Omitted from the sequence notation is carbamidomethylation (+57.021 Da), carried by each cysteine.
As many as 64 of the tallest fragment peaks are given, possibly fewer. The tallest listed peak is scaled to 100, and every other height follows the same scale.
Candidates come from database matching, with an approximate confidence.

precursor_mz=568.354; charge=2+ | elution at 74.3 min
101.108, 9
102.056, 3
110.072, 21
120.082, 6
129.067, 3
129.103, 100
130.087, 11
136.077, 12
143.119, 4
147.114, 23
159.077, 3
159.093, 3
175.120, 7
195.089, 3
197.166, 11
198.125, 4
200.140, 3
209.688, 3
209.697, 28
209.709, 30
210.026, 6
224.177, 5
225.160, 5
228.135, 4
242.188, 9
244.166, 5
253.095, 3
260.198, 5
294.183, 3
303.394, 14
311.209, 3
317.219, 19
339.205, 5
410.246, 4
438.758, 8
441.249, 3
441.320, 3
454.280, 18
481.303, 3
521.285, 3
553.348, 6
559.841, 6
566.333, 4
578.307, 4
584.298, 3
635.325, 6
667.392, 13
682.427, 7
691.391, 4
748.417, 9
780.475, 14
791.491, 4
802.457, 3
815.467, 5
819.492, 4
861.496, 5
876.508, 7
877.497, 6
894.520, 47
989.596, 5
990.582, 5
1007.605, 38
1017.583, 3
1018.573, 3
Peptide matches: {"KLNLNVHGLK": 0.99}
PTMs: none | Molecular formula: C51H90N16O13 | Theoretical neutral mass: 1134.6873 Da | Share of listed intensity explained: 68% | Protein: Dehydrogenase/reductase 4 (Dhrs4, Q9VRJ4)
Assignments: a1 (101.108), H immonium (110.072), y1-18 (129.103), y1-17 (130.087), y1 (147.114), int(HG) (195.089), int(LN-28) (200.140), b2-18 (224.177), b2-17 (225.160), int(LN) (228.135), b2 (242.188), y2 (260.198), y3 (317.219), b3-17 (339.205), b7^2 (410.246), b8^2 (438.758), int(NLNV) (441.249), y4 (454.280), y5 (553.348), precursor-17^2 (559.841), b5-17 (566.333), y6 (667.392), b6 (682.427), y7 (780.475), a7 (791.491), b7-17 (802.457), b7 (819.492), b8 (876.508), y8-17 (877.497), y8 (894.520), b9 (989.596), y9-17 (990.582), y9 (1007.605)

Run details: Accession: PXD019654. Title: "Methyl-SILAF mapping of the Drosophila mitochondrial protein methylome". Taxon: Drosophila melanogaster. The proteins had been digested by trypsin. Fragment ions were generated by HCD.